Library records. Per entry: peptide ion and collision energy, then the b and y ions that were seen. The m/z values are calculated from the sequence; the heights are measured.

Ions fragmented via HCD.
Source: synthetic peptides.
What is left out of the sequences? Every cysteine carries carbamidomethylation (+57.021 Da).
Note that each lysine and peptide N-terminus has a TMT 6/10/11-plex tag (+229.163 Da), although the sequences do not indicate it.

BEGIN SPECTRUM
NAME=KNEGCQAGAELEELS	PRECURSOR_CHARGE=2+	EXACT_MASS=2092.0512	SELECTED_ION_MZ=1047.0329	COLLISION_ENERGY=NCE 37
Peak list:
106.050:3 y1
219.134:6 y2
587.428:12 b1
623.834:41 b7^2
652.345:80 b8^2
687.864:60 b9^2
701.471:5 b2
752.385:100 b10^2
808.927:20 b11^2
830.514:7 b3
873.448:21 b12^2
887.535:3 b4
937.970:9 b13^2
1047.566:6 b5
1175.624:7 b6
1246.661:5 b7
1303.683:4 b8
1374.720:3 b9
1503.763:2 b10
END SPECTRUM

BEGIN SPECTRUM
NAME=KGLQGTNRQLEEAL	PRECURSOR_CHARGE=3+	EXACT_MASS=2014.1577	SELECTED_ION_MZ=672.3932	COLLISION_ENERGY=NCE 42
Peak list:
132.102:100 y1
203.139:55 y2
294.218:30 b1^2
322.728:66 b2^2
379.270:70 b3^2
443.300:80 b4^2
471.810:43 b5^2
522.334:57 b6^2
579.356:100 b7^2
587.428:24 b1
644.450:18 b2
657.406:72 b8^2
721.436:9 b9^2
757.534:12 b3
777.978:9 b10^2
842.499:39 b11^2
858.468:12 y7
885.592:14 b4
907.020:19 b12^2
972.511:12 y8
1130.580:24 y10
1157.704:11 b7
1258.639:18 y11
1371.723:9 y12
1428.744:19 y13
END SPECTRUM

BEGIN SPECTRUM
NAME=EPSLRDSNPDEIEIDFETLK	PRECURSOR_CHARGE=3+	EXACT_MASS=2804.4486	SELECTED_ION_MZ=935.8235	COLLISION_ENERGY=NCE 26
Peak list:
359.213:33 b1
376.276:33 y1
590.407:33 y3
670.836:100 b10^2
735.357:33 b11^2
856.420:67 b13^2
866.518:67 y5
912.962:33 b14^2
970.476:67 b15^2
END SPECTRUM

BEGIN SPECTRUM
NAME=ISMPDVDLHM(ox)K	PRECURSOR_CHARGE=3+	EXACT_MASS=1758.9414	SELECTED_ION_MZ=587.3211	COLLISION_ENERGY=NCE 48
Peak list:
330.689:6 y3^2
343.254:52 b1
376.276:66 y1
430.286:100 b2
523.311:11 y2
561.327:64 b3
773.406:56 b5
872.475:3 b6
987.502:27 b7
1100.586:2 b8
END SPECTRUM

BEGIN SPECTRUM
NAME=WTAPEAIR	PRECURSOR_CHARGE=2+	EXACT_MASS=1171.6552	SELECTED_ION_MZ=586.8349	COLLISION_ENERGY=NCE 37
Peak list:
175.119:100 y1
288.203:6 y2
359.240:57 y3
416.250:40 b1
488.283:2 y4
517.297:34 b2
585.336:30 y5
588.334:89 b3
656.373:26 y6
685.387:2 b4
757.420:66 y7
814.430:74 b5
885.467:77 b6
998.551:22 b7
END SPECTRUM

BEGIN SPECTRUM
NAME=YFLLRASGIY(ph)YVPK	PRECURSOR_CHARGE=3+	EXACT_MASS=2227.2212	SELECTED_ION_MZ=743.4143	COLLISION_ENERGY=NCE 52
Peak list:
237.168:4 y2^2
376.276:50 y1
393.234:69 b1
461.789:6 b5^2
473.328:100 y2
540.302:82 b2
540.824:1 b7^2
569.335:10 b8^2
572.397:4 y3
625.877:5 b9^2
653.386:67 b3
766.470:23 b4
922.571:3 b5
993.608:2 b6
1137.662:2 b8
END SPECTRUM

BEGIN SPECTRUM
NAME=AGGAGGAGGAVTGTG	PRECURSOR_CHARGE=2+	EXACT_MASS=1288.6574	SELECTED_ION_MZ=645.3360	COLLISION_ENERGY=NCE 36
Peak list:
177.087:15 y2
234.108:4 y3
301.207:5 b1
335.156:5 y4
358.229:2 b2
415.250:3 b3
434.225:1 y5
486.287:9 b4
543.309:7 b5
600.330:23 b6
671.367:19 b7
728.389:12 b8
785.410:50 b9
856.447:100 b10
955.516:28 b11
1056.564:6 b12
1113.585:2 b13
END SPECTRUM

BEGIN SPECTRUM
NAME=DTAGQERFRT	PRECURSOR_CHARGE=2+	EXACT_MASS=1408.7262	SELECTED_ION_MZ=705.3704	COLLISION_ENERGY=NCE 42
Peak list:
345.197:100 b1
446.245:51 b2
482.752:97 y8^2
494.256:41 b7^2
517.282:59 b3
533.275:76 y9^2
574.303:43 b4
645.841:73 b9^2
702.362:86 b5
831.405:68 b6
964.496:24 y8
1065.544:35 y9
END SPECTRUM